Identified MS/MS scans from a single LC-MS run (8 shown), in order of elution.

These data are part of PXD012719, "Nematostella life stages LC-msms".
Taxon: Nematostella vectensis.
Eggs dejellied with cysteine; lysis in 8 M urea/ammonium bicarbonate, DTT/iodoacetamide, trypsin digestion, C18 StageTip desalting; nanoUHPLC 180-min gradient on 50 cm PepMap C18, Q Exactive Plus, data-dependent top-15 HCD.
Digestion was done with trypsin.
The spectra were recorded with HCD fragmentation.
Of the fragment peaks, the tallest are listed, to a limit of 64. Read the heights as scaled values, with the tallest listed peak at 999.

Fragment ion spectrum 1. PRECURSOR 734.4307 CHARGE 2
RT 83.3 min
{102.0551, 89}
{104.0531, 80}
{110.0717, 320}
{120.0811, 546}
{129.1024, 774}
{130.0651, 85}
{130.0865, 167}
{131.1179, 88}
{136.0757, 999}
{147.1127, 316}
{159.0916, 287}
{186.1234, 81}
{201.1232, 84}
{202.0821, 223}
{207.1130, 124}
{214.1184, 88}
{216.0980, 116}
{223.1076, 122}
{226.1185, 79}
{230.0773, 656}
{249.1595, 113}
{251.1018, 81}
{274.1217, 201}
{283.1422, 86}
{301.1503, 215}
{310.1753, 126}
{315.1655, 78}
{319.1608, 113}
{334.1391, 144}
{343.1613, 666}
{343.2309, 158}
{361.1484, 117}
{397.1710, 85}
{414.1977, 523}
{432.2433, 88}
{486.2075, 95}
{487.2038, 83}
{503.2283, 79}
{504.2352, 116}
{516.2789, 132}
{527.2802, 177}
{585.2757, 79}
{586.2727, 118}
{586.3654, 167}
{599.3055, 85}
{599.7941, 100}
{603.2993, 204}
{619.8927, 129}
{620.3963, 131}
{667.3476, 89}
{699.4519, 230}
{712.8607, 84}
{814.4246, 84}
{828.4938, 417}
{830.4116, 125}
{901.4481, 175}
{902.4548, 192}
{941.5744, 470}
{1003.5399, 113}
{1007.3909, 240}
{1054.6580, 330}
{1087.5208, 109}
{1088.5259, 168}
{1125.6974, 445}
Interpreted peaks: 147.11 y1, 343.23 y3, 586.37 y5, 699.45 y6, 828.49 y7, 941.57 y8, 1054.66 y9, 1125.70 y10, 619.89 y11++, 230.08 b2, 343.16 b3, 414.20 b4, 527.28 b5, 129.10 y1-H2O, 130.09 y1-NH3, 397.17 b4-NH3, 202.08 a2, 315.17 a3, 201.12 int. LS, 102.06 E immonium, 620.40 y11++ 13C
Proposed peptides:
1. NDIALLELSRPVK | 99%

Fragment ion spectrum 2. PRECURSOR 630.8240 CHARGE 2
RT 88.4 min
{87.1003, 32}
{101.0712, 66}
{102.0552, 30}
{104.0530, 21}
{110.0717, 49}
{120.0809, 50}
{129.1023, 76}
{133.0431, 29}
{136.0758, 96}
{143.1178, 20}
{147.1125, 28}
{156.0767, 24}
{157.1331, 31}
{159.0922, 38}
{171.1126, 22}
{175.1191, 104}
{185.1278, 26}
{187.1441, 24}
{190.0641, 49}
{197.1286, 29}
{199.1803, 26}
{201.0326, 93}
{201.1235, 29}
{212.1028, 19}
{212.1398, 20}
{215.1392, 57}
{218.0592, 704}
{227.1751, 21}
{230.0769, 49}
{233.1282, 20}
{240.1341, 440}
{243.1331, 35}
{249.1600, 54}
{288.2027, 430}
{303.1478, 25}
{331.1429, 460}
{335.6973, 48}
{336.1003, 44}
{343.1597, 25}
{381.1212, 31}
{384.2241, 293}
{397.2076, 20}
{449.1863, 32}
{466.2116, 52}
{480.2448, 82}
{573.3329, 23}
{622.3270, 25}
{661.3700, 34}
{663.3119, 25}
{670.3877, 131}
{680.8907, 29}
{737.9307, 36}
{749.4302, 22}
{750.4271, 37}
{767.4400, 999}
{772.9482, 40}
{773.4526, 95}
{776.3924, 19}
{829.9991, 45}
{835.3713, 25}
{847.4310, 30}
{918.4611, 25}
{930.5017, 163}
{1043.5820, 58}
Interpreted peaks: 175.12 y1, 288.20 y2, 573.33 y5, 670.39 y6, 335.70 y6++, 767.44 y7, 384.22 y7++, 930.50 y8, 1043.58 y9, 218.06 b2, 331.14 b3, 749.43 y7-H2O, 190.06 a2, 303.15 a3, 143.12 int. LG-CO, 171.11 int. LG, 480.24 int. PPLGD, 133.04 C(cam) immonium, 136.08 Y immonium
Proposed peptides:
1. GC(cam)LYPPLGDIR | 99%

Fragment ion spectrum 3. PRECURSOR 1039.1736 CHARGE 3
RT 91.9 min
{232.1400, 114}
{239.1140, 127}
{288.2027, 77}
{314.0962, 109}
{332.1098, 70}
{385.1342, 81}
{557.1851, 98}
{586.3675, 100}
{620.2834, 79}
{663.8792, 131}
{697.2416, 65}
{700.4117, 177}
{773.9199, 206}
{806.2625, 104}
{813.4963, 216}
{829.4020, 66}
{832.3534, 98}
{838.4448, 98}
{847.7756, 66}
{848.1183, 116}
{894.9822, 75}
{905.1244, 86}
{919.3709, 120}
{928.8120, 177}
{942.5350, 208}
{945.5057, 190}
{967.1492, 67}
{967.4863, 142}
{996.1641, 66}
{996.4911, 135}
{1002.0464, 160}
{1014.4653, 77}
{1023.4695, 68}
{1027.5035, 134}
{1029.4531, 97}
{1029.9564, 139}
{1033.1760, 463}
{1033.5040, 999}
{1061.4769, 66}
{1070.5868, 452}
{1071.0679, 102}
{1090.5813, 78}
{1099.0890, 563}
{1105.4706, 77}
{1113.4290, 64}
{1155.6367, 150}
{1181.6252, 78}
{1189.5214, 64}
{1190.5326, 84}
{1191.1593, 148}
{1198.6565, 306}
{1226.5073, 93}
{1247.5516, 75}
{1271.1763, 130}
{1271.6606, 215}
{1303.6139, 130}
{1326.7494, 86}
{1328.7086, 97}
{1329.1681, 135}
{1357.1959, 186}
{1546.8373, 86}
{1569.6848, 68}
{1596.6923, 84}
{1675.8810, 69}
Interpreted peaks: 288.20 y2, 586.37 y5, 700.41 y6, 813.50 y7, 942.54 y8, 1070.59 y9, 1198.66 y10, 1326.75 y11, 663.88 y11++, 1546.84 y13, 773.92 y13++, 1675.88 y14, 838.44 y14++, 894.98 y15++, 945.51 y16++, 1002.05 y17++, 1099.09 y19++, 1155.64 y20++, 1191.16 y21++, 1271.18 y22++, 1357.20 y24++, 928.81 y25+++, 967.15 y26+++, 996.16 y27+++, 332.11 b3, 806.26 b8, 1113.43 b11, 1226.51 b12, 1569.68 b15, 1023.47 b19++, 1181.63 y10-NH3, 1090.58 y19-NH3++, 314.10 b3-H2O, 385.13 b4-H2O, 557.19 b6-H2O, 1014.47 b19-H2O++, 1033.18 prec-H2O+++, 1033.50 prec-NH3+++, 967.49 y26+++ 13C, 996.49 y27+++ 13C
Proposed peptides:
1. ESDAGDC(cam)AIGHLTLEGYKQQELNGQILR | 99%

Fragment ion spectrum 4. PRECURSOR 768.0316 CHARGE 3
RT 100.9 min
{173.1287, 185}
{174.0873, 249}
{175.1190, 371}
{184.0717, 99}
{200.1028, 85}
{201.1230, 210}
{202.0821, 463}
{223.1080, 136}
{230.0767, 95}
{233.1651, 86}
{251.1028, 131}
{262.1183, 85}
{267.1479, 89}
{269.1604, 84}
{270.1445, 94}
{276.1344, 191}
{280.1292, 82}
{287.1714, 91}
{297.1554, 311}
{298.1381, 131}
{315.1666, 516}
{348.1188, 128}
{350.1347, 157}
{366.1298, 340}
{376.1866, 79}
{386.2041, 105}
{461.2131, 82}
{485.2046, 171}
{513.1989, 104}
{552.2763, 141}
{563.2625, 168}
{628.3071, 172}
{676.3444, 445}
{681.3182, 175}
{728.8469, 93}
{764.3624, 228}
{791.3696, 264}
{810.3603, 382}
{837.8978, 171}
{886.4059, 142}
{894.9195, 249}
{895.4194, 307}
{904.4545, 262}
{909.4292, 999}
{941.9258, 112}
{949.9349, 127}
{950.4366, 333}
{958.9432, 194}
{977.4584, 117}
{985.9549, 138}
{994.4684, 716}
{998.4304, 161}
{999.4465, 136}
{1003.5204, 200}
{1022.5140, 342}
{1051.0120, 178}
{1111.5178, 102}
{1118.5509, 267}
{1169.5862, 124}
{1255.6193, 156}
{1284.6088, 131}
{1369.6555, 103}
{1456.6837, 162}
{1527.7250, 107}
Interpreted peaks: 175.12 y1, 563.26 y4, 676.34 y5, 791.37 y6, 904.45 y7, 1003.52 y8, 1118.55 y9, 1255.62 y10, 1369.66 y11, 1456.68 y12, 728.85 y12++, 1527.73 y13, 764.36 y13++, 837.90 y14++, 894.92 y15++, 958.94 y16++, 994.47 y17++, 1051.01 y18++, 202.08 b2, 315.17 b3, 386.20 b4, 628.31 b6, 950.44 b17++, 886.41 y15-NH3++, 949.93 y16-H2O++, 985.95 y17-NH3++, 184.07 b2-H2O, 297.16 b3-H2O, 298.14 b3-NH3, 941.93 b17-NH3++, 174.09 a2, 287.17 a3, 173.13 int. SL-CO, 200.10 int. AQ, 201.12 int. SL, 262.12 int. NF, 461.21 int. AQNF, 895.42 y15++ 13C
Proposed peptides:
1. NSLAQNFASNHDVLDLC(cam)IDR | 99%

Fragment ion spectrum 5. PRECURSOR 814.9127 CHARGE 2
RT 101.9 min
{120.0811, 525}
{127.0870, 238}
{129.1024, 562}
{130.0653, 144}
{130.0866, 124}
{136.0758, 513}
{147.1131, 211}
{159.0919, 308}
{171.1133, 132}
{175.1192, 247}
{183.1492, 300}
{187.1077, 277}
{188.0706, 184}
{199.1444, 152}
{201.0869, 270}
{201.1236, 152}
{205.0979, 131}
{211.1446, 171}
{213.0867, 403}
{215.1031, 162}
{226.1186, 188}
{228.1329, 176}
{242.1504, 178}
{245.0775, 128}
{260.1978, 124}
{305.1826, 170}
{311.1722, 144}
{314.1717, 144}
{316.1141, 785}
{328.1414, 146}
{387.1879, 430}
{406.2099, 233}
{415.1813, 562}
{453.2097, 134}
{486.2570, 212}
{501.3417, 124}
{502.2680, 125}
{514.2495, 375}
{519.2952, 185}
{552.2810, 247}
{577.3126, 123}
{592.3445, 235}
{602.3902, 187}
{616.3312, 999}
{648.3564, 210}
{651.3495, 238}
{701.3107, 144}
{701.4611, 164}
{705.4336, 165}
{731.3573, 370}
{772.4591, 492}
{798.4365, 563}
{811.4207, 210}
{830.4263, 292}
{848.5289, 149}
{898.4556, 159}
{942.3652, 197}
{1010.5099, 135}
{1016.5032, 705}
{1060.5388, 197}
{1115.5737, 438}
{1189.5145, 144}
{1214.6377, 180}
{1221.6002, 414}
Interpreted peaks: 147.11 y1, 305.18 y3, 616.33 y6, 731.36 y7, 830.43 y8, 1016.50 y9, 1115.57 y10, 1214.64 y11, 201.09 b2, 316.11 b3, 415.18 b4, 514.25 b5, 129.10 y1-H2O, 130.09 y1-NH3, 648.36 y12-H2O++, 387.19 a4, 486.26 a5, 314.17 int. DVV, 159.09 W immonium
Proposed peptides:
1. AEDVVVWVDPVDGTK | 99%

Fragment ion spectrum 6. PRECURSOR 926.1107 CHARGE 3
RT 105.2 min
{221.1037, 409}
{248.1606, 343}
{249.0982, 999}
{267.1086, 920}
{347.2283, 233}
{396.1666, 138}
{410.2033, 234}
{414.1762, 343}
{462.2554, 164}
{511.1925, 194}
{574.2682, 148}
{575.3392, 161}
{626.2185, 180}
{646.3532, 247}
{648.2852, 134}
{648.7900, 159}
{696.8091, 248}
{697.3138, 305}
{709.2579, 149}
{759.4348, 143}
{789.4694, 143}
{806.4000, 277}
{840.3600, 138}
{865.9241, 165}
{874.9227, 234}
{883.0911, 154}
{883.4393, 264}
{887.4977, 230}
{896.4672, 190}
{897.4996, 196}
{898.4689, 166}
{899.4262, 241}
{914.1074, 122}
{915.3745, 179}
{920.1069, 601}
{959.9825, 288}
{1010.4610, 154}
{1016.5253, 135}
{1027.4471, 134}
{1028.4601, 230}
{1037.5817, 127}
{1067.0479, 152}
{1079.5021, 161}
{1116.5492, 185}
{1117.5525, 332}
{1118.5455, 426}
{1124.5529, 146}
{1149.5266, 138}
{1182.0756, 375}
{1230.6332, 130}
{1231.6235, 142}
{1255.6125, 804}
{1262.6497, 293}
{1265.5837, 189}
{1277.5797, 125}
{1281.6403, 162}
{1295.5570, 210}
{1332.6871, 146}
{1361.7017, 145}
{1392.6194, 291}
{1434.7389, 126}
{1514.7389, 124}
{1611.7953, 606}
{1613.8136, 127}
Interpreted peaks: 248.16 y2, 347.23 y3, 462.26 y4, 575.34 y5, 789.47 y7, 1037.58 y9, 1514.74 y13, 1611.80 y14, 806.40 y14++, 874.92 y15++, 959.98 y17++, 1016.53 y18++, 1067.05 y19++, 1124.55 y20++, 1182.08 y21++, 1255.61 y22++, 883.09 y23+++, 267.11 b2, 414.18 b3, 915.37 b8, 1028.46 b9, 865.92 y15-H2O++, 249.10 b2-H2O, 396.17 b3-H2O, 511.19 b4-H2O, 626.22 b5-H2O, 840.36 b7-H2O, 1010.46 b9-H2O, 920.11 prec-H2O+++
Proposed peptides:
1. EHFDDTIGIHPTC(cam)SETFTLLDVTK | 99%

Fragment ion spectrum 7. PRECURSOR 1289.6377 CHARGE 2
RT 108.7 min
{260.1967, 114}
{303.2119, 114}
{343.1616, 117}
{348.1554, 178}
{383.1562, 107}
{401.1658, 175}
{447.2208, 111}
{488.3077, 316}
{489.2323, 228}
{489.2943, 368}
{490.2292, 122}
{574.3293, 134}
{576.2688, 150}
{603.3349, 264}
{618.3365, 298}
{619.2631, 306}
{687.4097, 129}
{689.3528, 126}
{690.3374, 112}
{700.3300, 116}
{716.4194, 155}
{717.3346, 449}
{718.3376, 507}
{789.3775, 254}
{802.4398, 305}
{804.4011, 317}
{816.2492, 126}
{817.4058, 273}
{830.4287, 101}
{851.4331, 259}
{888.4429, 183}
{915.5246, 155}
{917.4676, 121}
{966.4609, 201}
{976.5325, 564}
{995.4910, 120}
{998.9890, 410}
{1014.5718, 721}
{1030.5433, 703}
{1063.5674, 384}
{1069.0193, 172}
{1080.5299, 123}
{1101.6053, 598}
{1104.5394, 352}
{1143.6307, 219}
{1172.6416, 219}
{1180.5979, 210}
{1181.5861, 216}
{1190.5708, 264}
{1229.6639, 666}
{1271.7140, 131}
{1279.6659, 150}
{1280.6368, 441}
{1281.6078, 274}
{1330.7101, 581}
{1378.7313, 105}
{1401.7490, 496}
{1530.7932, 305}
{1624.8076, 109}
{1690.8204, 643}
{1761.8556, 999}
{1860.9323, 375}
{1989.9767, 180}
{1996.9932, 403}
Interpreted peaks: 303.21 y2, 489.29 y3, 618.34 y4, 1014.57 y8, 1101.61 y9, 1172.64 y10, 1229.66 y11, 1330.71 y12, 1401.75 y13, 1530.79 y14, 1690.82 y15, 1761.86 y16, 1860.93 y17, 1989.98 y18, 995.49 y18++, 1069.02 y19++, 1104.54 y20++, 1190.57 y22++, 718.34 b7, 817.41 b8, 888.44 b9, 700.33 b7-H2O, 1280.64 prec-H2O++, 343.16 int. VGDA, 348.16 int. AFE, 447.22 int. AFEV
Proposed peptides:
1. VVGDAFEVAC(cam)EATGASPLSVEWKR | 99%

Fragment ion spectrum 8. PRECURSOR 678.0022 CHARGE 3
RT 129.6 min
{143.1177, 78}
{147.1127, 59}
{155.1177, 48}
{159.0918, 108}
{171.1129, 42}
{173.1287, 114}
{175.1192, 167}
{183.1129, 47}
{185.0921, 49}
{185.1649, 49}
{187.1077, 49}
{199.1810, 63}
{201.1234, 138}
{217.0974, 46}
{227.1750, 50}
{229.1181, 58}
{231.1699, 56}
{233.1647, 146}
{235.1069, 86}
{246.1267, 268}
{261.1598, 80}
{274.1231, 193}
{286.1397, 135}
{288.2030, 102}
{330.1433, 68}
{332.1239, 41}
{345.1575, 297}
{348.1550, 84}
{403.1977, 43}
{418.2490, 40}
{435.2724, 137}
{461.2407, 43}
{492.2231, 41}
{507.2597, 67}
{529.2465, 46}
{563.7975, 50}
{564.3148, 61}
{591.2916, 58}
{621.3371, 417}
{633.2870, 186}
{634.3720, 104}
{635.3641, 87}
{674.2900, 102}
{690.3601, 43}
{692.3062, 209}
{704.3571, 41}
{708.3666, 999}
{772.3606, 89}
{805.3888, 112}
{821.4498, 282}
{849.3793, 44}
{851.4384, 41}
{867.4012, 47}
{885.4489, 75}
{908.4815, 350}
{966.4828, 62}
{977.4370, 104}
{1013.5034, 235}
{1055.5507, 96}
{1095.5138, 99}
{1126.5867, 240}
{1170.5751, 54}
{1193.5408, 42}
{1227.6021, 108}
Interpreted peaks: 175.12 y1, 288.20 y2, 435.27 y3, 564.31 y4, 621.34 y5, 708.37 y6, 821.45 y7, 908.48 y8, 1055.55 y9, 1170.58 y10, 1227.60 y11, 274.12 b2, 345.16 b3, 529.25 b5, 692.31 b6, 805.39 b7, 977.44 b9, 418.25 y3-NH3, 690.36 y6-H2O, 674.29 b6-H2O, 1193.54 b11-H2O, 246.13 a2, 143.12 int. LG-CO, 171.11 int. LG, 173.13 int. SI-CO, 183.11 int. SI-H2O, 185.09 int. PS, 201.12 int. SI, 217.10 int. FS-H2O, 233.16 int. FL-CO, 235.11 int. FS, 261.16 int. FL, 286.14 int. LGD, 330.14 int. PSY-H2O, 348.16 int. PSY, 461.24 int. PSYL, 633.29 int. PSYLGD
Proposed peptides:
1. C(cam)LAPSYLGDFSISGEFLR | 99%